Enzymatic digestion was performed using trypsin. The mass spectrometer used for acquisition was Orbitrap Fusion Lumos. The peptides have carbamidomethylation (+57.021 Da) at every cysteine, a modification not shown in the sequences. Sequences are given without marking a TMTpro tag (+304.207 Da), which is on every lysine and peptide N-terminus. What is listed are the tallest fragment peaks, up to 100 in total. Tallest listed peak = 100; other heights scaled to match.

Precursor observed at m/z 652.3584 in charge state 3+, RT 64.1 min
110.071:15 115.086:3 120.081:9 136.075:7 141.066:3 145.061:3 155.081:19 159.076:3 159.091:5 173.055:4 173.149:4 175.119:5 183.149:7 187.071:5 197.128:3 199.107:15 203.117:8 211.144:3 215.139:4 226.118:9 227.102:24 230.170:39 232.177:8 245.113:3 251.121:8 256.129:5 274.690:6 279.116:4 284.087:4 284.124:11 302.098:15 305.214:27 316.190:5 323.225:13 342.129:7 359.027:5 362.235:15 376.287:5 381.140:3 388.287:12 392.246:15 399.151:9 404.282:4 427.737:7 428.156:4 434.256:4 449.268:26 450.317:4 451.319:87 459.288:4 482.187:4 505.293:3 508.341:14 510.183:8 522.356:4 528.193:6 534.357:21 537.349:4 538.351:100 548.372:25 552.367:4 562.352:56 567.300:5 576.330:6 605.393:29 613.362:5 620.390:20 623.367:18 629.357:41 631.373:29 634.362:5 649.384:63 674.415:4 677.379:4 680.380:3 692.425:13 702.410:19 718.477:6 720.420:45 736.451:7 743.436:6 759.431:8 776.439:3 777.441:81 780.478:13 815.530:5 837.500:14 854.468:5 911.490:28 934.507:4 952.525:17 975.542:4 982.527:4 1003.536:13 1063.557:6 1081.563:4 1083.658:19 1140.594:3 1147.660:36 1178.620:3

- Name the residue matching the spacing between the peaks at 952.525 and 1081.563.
  Spacing 129.038 -> glutamate (E), residue mass 129.043.

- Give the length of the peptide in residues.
  The peptide has 14 residues.

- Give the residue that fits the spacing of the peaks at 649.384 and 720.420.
  A gap of 71.036 fits alanine (A), residue mass 71.037.

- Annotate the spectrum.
  451.319  y1
538.351  y2
780.478  y4
837.500  y5
952.525  y6
1081.563  y7
1178.620  y8
392.246  b1
449.268  b2
562.352  b3
649.384  b4
720.420  b5
777.441  b6
1003.536  b8
934.507  y6-H2O
1063.557  y7-H2O
631.373  b4-H2O
702.410  b5-H2O
759.431  b6-H2O
534.357  a3
692.425  a5
975.542  a8
141.066  SA-H2O internal
145.061  N[+0.9840]G-CO internal
155.081  GP internal
159.076  SA internal
173.055  N[+0.9840]G internal
187.071  GE internal
199.107  PE-CO internal
226.118  AGP internal
227.102  PE internal
284.087  EN[+0.9840]G-H2O internal
284.124  GPE internal
302.098  EN[+0.9840]G internal
342.129  PEN[+0.9840] internal
399.151  GPEN[+0.9840] internal
528.193  PEN[+0.9840]GE internal
305.214  whole tag

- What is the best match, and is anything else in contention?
  SGLSAGPEN[+0.9840]GELSK
Confidence: 99%